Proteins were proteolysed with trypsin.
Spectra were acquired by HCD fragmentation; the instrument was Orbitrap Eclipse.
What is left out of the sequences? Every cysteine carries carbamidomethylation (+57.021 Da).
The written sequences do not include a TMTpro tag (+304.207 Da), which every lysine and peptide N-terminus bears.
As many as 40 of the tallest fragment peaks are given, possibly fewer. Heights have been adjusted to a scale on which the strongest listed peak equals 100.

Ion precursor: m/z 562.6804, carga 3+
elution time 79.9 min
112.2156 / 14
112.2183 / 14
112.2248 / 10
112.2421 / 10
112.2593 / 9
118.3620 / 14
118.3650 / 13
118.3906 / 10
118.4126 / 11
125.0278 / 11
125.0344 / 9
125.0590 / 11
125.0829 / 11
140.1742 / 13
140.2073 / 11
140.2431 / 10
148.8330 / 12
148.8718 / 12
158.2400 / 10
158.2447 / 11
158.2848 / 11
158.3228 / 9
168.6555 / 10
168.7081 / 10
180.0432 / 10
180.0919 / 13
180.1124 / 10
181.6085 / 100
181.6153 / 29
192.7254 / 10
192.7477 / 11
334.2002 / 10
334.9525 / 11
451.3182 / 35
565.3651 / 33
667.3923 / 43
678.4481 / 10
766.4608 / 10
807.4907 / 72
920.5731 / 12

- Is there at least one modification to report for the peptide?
  No, there is none to report.

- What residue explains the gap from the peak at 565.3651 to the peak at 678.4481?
  Difference 113.0830, in line with leucine or isoleucine (L/I) (residue mass 113.0841).

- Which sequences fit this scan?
  LFLEIVSEK
Reliability: very strong, 99%

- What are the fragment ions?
  334.2002	y3 2+
451.3182	y1
565.3651	b2
667.3923	y3
678.4481	b3
766.4608	y4
807.4907	b4
920.5731	b5

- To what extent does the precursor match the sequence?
  Expected m/z 562.6826; deviation -4.0 ppm.

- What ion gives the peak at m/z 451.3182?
  m/z 451.3182 is identified as y1, representing the last residue (K), charge 1+.

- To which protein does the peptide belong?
  Monoacylglycerol lipase ABHD6 (ABHD6, Q9BV23), residues 246 to 254.

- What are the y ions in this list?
  y1, y3 and y4.